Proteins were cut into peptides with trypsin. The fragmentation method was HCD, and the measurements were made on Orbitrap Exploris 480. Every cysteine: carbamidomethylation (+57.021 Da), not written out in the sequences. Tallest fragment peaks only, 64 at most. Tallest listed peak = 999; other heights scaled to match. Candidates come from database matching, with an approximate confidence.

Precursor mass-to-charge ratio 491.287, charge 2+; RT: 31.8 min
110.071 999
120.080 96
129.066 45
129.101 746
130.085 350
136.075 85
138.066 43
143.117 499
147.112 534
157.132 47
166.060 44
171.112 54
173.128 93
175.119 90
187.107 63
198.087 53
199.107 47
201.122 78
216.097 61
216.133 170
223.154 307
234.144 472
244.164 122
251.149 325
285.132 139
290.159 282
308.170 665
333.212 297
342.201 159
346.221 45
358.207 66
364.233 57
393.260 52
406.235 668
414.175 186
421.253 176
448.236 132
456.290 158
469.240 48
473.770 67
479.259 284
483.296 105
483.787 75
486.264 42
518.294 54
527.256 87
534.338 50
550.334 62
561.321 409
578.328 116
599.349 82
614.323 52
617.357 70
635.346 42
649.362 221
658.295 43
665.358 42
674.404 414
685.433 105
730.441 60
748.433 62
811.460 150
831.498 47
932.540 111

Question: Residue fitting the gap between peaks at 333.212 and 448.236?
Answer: The peaks are 115.024 apart, matching aspartate (D) with residue mass 115.027.

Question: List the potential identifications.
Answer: GIHILDVSK, confident

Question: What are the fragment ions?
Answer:
imm. H 110.071
y1-H2O 129.101
y1-NH3 130.085
a2 143.117
y1 147.112
b2 171.112
int VS 187.107
y2-H2O 216.133
int IH-CO 223.154
y2 234.144
int IH 251.149
b3-H2O 290.159
b3 308.170
y3 333.212
int ILD 342.201
int IHI 364.233
a4 393.260
y7^2+ 406.235
b4 421.253
y4 448.236
int HILD 479.259
b5 534.338
y5 561.321
b6 649.362
y6 674.404
b7 748.433
y7 811.460
Probable co-eluting peptide: AGVNTVTTLVENKK, charge 3, m/z 491.94; its peaks: b2 129.066, y4 518.294, y5 617.357, y6 730.441, y8 932.540